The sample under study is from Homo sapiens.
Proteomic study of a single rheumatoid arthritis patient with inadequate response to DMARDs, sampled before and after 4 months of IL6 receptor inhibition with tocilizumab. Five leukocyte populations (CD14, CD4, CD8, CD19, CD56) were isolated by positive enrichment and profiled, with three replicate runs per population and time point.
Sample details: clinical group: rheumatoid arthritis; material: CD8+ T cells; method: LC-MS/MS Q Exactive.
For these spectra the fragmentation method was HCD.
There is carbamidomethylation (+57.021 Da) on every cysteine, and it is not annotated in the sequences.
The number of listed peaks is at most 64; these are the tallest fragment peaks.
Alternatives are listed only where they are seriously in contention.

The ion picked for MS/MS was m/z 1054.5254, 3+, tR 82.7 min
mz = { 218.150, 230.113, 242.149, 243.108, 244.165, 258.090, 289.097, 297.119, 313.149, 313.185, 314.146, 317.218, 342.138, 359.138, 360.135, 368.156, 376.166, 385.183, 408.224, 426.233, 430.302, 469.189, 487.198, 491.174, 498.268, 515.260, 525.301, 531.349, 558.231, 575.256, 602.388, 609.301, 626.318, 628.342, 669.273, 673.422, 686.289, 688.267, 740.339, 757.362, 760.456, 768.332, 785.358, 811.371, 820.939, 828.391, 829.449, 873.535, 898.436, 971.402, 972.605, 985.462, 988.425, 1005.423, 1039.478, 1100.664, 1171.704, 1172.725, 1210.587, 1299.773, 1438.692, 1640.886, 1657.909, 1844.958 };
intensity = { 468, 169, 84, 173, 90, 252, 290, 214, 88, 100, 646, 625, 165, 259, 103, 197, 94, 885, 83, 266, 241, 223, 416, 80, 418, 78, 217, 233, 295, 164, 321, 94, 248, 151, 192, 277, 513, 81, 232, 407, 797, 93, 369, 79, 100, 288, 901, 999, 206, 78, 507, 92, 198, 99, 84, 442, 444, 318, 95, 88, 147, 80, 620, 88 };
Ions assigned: 873.535 -> y9+, 760.456 -> y8+, 314.146 -> b3+, 317.218 -> y3+, 972.605 -> y10+, 218.150 -> y2+, 1171.704 -> y12+, 1100.664 -> y11+, 602.388 -> y6+, 673.422 -> y7+, 430.302 -> y4+, 531.349 -> y5+, 297.119 -> b3-NH3+, 243.108 -> b2+, 230.113 -> int(SAA), 360.135 -> int(ACQ), 313.185 -> int(QAI), 1299.773 -> y13+
First choice: NQAIQM(ox)ACQSLGEPGCTQAQVLSAATIVAK
Conf.: high, 85%
Elemental formula: C130H221N39O46S3; Theoretical neutral mass: 3160.5315 Da; Matched intensity: 39%; Cleavages seen: 14 of 29; From protein: Talin-1 (TLN1, Q9Y490)